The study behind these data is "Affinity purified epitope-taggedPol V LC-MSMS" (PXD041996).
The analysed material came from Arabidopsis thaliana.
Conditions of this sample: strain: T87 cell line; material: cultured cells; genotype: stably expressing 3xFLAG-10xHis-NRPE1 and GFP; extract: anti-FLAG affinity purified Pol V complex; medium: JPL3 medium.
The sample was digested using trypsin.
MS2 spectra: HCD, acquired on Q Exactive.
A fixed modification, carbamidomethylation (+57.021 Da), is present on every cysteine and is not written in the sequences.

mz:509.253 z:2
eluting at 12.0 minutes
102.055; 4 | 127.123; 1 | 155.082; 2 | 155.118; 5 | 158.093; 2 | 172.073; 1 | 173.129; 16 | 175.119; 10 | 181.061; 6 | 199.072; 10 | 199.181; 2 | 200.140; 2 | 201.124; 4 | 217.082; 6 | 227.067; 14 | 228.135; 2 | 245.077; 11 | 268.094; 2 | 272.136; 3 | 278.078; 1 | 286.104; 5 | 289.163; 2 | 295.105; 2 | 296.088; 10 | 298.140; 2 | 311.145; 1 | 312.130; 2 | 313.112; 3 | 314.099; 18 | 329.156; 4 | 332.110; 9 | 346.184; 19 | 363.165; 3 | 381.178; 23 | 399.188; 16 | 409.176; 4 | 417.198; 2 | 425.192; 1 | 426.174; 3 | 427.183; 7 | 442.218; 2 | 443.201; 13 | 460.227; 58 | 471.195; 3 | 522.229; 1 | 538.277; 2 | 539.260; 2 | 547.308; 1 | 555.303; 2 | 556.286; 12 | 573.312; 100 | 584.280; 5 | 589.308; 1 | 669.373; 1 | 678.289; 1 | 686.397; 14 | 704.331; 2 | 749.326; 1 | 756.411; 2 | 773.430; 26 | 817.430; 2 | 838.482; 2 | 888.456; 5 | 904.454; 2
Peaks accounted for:
a1: 102.06
y1-NH3: 158.09
int. NG: 172.07
int. SI-CO: 173.13
y1: 175.12
int. LN-CO: 200.14
int. SI: 201.12
a2: 217.08
b2-H2O: 227.07
int. LN: 228.14
b2: 245.08
y2-NH3: 272.14
y2: 289.16
b3-H2O: 314.10
y3-NH3: 329.16
b3: 332.11
y3: 346.18
b4-H2O: 427.18
y4-H2O: 442.22
y4-NH3: 443.20
y4: 460.23
y5-NH3: 556.29
y5: 573.31
y6-NH3: 669.37
y6: 686.40
y7: 773.43
y8: 888.46
Interpretation: EDSILNGNR
Confidence in the match: 0.99
Mods: none | Calculated monoisotopic mass: 1016.4887 Da | Protein: Protein RISC-INTERACTING CLEARING 3'-5' EXORIBONUCLEASE 2 (RICE2, Q9FNG3) | Position in protein: 39-47 | Protein's organism: Arabidopsis thaliana | Measured neutral mass: 1016.491 Da